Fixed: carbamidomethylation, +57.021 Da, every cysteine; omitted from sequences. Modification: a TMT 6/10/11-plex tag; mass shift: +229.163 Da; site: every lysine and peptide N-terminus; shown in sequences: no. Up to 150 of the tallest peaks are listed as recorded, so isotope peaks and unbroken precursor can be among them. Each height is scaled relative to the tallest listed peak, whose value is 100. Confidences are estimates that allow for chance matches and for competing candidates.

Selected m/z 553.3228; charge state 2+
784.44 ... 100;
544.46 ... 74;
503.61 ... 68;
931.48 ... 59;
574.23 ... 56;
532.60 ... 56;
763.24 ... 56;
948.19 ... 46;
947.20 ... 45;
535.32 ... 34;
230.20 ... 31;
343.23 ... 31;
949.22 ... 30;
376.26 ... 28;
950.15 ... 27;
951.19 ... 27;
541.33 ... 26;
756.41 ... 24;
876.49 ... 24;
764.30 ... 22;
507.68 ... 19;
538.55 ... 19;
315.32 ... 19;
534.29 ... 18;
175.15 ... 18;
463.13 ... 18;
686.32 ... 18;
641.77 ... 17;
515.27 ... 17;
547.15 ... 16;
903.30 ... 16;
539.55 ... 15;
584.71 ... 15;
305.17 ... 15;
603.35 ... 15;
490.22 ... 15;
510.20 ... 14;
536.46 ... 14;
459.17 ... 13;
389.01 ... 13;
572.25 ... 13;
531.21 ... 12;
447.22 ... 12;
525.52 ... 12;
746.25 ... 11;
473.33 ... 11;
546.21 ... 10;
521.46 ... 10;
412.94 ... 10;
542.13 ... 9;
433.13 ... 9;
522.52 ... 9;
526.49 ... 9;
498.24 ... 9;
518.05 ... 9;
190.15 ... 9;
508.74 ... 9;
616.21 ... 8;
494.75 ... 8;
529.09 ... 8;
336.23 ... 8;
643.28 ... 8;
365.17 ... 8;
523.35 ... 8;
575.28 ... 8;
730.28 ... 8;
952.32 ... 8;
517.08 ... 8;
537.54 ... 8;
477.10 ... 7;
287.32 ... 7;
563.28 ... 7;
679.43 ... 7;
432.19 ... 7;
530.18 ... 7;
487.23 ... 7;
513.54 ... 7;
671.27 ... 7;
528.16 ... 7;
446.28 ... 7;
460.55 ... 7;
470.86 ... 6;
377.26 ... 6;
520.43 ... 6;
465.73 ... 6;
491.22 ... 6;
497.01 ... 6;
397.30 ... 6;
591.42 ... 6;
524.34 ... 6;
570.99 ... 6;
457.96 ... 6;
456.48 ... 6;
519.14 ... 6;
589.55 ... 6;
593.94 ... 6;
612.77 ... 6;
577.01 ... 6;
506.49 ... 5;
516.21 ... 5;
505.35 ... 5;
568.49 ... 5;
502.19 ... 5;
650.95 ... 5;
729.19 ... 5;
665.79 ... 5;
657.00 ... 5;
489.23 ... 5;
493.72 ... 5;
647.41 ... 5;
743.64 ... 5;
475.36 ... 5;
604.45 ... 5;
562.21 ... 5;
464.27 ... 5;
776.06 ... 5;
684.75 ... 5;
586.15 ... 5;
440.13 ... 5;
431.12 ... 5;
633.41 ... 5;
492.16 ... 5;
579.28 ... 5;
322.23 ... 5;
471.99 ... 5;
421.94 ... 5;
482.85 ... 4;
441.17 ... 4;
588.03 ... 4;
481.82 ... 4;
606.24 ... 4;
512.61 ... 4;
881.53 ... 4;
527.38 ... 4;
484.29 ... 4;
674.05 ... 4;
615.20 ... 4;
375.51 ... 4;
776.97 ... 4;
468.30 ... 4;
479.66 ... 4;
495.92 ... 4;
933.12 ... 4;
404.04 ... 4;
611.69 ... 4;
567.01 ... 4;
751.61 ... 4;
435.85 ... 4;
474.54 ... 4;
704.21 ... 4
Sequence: LCAPLFR 0.99
Mods: only the fixed ones
Chemical formula: C48[13C]4H85N12[15N]O11S
Mass error: -0.6 ppm
From protein: Sterol O-acyltransferase 1 (SOAT1, P35610)
Position in protein: 344-350
Organism: Homo sapiens
Precursor neutral mass: 1104.631 Da
Peak labels:
ion	m/z
b5	784.44
prec-H2O 2+	544.46
b6	931.48
b3	574.23
y4	532.60
y6	763.24
b1	343.23
y6 iso1	764.30
a1	315.32
y1	175.15
y4-NH3	515.27
y2-NH3	305.17
y5	603.35
a3	546.21
b3 iso1	575.28
b4	671.27
y4-NH3 iso1	516.21
a2	475.36
y5 iso1	604.45
y2	322.23

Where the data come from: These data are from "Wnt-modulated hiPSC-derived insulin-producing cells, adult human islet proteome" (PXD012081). The sample comes from Homo sapiens. Sample details: run type: fraction series; material: hiPSC-derived pancreatic endocrine cells and adult pancreatic islets (mixed in TMT pool); extract: basic pH reversed-phase peptide fraction. The digestion used trypsin. Instrument: Orbitrap Fusion, CID. Fragment masses are of low resolution, good to about 0.5 m/z.